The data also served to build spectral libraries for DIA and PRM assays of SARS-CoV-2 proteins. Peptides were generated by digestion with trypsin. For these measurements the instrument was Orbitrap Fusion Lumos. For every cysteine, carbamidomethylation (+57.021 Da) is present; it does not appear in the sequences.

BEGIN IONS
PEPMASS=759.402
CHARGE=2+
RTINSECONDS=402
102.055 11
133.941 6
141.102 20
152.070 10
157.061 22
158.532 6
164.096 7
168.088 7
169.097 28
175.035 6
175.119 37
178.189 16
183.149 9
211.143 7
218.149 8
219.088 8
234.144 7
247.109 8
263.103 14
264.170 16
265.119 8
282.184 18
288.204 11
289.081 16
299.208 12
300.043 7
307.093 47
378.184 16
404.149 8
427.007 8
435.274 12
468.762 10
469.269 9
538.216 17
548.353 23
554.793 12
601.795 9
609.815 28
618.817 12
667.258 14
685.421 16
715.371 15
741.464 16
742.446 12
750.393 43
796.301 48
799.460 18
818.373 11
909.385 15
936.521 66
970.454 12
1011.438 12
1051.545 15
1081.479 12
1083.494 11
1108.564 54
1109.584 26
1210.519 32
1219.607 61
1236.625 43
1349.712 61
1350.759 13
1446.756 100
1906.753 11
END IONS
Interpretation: APLQGDHNHLFIR, very strong
Molecular formula: C68H104N22O18
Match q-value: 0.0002
Precursor neutral mass: 1516.789 Da
Identified fragments:
1446.756 y12
936.521 y7
1349.712 y11
1219.607 y10-NH3
1108.564 y9
750.393 parent-H2O++
1236.625 y10
175.119 y1
169.097 b2
609.815 y10-H2O++
548.353 y4
141.102 a2
799.460 y6
282.184 b3
685.421 y5
264.170 b3-H2O
1051.545 y8
715.371 y12-NH3++
970.454 b9
618.817 y10++
554.793 y9++
435.274 y3
288.204 y2
468.762 y7++
183.149 int(PL-CO)
211.143 int(PL)